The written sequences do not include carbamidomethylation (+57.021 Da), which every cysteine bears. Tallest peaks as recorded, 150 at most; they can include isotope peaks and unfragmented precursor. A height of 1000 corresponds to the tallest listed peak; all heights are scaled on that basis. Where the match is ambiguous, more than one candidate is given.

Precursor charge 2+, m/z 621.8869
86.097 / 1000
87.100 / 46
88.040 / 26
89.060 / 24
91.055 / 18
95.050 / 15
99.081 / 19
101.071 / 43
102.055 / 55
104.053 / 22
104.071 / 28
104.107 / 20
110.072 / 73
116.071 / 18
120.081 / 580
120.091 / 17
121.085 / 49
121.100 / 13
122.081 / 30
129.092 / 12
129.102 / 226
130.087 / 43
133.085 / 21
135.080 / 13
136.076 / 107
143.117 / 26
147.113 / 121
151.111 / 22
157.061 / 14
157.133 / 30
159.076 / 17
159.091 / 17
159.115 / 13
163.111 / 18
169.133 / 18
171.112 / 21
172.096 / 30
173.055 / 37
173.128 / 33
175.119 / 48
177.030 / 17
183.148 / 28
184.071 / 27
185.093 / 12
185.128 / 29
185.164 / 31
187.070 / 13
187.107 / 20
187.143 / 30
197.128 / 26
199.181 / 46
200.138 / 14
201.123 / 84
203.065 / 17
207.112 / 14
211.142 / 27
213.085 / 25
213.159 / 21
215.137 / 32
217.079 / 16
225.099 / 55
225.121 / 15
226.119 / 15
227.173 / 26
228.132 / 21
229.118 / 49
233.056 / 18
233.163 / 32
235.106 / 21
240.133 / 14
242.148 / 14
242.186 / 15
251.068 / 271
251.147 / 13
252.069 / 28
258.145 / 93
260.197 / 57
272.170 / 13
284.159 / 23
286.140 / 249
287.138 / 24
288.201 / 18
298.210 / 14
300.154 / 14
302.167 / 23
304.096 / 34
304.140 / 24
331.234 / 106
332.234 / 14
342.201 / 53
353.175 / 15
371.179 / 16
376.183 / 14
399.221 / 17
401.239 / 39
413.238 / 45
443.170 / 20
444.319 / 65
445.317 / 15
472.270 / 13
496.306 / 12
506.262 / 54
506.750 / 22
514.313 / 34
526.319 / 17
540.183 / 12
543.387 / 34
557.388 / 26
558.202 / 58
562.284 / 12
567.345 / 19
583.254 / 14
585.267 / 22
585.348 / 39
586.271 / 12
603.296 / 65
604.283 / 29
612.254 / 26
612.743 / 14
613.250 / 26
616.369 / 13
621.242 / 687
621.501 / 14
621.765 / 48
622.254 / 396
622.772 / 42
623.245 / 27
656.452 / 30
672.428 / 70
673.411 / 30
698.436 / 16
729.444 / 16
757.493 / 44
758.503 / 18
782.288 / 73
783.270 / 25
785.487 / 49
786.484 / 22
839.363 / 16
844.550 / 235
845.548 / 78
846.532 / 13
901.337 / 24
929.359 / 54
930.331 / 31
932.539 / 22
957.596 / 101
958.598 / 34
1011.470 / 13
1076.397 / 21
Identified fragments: [(86.097, "imm L/I"), (286.140, "b3"), (844.550, "y8"), (129.102, "y1-H2O"), (147.113, "y1"), (331.234, "y3"), (258.145, "a3"), (845.548, "y8 M+1"), (444.319, "y4"), (260.197, "y2"), (87.100, "imm L/I M+1"), (130.087, "y1-NH3"), (401.239, "internal STIV"), (173.055, "b2"), (543.387, "y5"), (88.040, "a1"), (399.221, "b4"), (242.186, "y2-H2O"), (332.234, "y3 M+1"), (298.210, "internal IAL")]
Proposed peptide: DGLISTIVIALK - 50%; alternatively DGLISTLVIALK - 50%
Measured neutral mass: 1241.759 Da

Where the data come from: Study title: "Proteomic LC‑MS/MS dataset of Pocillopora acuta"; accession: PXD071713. The sample was prepared from Pocillopora acuta. Experimental condition: material: whole larvae (pool of 10); time: planula larva. Protein cleavage by trypsin. For these measurements the instrument was Q Exactive HF and fragmentation was done by HCD.